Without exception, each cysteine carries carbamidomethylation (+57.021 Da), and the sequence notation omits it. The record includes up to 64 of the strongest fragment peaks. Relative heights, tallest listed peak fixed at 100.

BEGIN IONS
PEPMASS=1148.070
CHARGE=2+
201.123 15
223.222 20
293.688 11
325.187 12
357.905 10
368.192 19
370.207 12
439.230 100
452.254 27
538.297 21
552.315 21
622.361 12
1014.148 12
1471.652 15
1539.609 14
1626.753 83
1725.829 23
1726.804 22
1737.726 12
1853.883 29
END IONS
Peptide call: LSVAAGAVGVMEDCLAEAVAYAK (0.90)
Mods: only the fixed ones
Share of listed intensity explained: 47%
Taxon: Nitrososphaera viennensis
Precursor neutral mass: 2294.125 Da
Order not fixed by the main ion series: L1-S2, V3-A5, G6-A7, G9-E17, A18-V19, A20-K23
What each peak is: [(201.123, "b2"), (452.254, "y4"), (552.315, "b7-H2O"), (622.361, "y6"), (1626.753, "y15"), (1725.829, "y16"), (1726.804, "b18-H2O"), (1853.883, "y18")]

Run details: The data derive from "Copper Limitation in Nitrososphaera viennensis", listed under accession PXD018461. The sample was sourced from Nitrososphaera viennensis EN76. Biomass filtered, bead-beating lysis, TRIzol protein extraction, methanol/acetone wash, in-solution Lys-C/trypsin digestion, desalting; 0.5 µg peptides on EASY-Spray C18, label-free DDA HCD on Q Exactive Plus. Recorded for this sample: strain: EN76; material: cells; treatment: copper limitation (TETA chelator); time: 13 days; extract: TRIzol protein extract. Cleaved with trypsin. What were the spectra measured on? Q Exactive Plus. Where isotope peaks gave a fragment's charge, it was converted to its singly charged m/z.